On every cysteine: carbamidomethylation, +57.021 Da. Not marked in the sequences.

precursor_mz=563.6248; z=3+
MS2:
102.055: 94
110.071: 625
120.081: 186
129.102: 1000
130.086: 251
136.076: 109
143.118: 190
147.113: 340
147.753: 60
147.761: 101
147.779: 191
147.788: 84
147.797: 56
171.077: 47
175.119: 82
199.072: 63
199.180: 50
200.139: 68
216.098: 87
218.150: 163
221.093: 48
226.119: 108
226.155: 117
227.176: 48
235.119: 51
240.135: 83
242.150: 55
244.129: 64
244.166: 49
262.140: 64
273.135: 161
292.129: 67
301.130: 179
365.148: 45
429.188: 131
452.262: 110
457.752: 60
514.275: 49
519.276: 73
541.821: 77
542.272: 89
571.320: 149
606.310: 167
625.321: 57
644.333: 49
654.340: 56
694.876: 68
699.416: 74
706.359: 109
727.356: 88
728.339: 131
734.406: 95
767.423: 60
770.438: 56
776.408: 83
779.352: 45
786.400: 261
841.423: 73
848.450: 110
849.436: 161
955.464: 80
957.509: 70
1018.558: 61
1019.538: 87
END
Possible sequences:
1. HYGALQ[Deamidated]GLNKSETAAK (tentative, 55%)
2. HYGALQGLN[Deamidated]KSETAAK (tentative, 45%)
Too few site-determining ions to place the modification firmly.
Measured neutral mass: 1687.853 Da
Matched peaks (first sequence): 102.055: E immonium, 110.071: H immonium, 129.102: y1-H2O, 130.086: y1-NH3, 136.076: Y immonium, 147.113: y1, 200.139: y2-H2O, 218.150: y2, 221.093: internal YG, 226.119: internal TAA-H2O, 242.150: internal GAL, 244.129: internal TAA, 273.135: a2, 292.129: internal YGA, 301.130: b2, 429.188: b4, 514.275: a5, 519.276: y5, 542.272: b5, 606.310: y6, 694.876: y14++, 727.356: b14-H2O++, 728.339: b7, 734.406: y7, 776.408: y15++, 841.423: b8, 848.450: y8, 955.464: b9, 1018.558: y10

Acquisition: organism=Borreliella burgdorferi. Sample details: run type: fraction series; strain: B31-5A4; extract: total proteome, high pH reversed-phase fractionation; fraction: fraction 1.